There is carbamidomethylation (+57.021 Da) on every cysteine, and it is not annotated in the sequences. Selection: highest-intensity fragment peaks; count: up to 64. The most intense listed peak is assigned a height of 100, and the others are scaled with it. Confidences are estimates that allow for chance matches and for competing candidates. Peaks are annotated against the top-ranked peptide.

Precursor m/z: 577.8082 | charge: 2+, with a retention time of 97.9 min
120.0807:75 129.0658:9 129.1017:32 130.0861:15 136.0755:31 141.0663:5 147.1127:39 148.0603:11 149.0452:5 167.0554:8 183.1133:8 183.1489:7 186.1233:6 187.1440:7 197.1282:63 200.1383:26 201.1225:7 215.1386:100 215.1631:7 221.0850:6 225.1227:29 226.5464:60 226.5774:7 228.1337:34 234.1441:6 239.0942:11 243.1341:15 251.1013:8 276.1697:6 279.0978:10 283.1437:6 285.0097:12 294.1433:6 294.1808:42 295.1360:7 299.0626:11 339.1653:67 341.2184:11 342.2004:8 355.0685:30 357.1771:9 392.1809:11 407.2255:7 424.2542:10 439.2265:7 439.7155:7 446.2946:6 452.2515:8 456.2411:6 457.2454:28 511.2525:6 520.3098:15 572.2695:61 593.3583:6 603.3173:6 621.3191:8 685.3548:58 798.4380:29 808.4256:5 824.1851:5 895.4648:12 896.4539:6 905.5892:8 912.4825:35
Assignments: 120.0807: imm. F, 129.1017: y1-H2O, 130.0861: y1-NH3, 136.0755: imm. Y, 147.1127: y1, 200.1383: LN-CO internal, 215.1386: a2, 225.1227: b2-H2O, 228.1337: LN internal, 243.1341: b2, 251.1013: DY-CO internal, 276.1697: y2-H2O, 279.0978: DY internal, 294.1808: y2, 339.1653: b3-H2O, 341.2184: LNL internal, 342.2004: LLD internal, 357.1771: b3, 392.1809: LDY internal, 452.2515: b4-H2O, 457.2454: y3, 572.2695: y4, 685.3548: y5, 798.4380: y6, 912.4825: y7
Interpretation: ELNLLDYFK (prob. 0.99)
Mods: none | Calculated mass: 1153.6019 Da | Precursor error: -0.1 ppm | Bonds covered: 7 of 8 | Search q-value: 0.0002 | Protein's organism: Fervidobacterium pennivorans

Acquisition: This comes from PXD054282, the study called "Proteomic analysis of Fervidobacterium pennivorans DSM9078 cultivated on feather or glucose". Organism of origin: Fervidobacterium pennivorans DSM 9078. Conditions of this sample: strain: DSM 9078; genome: CP003260. For digestion, trypsin was used. The instrument used was Orbitrap Exploris 480.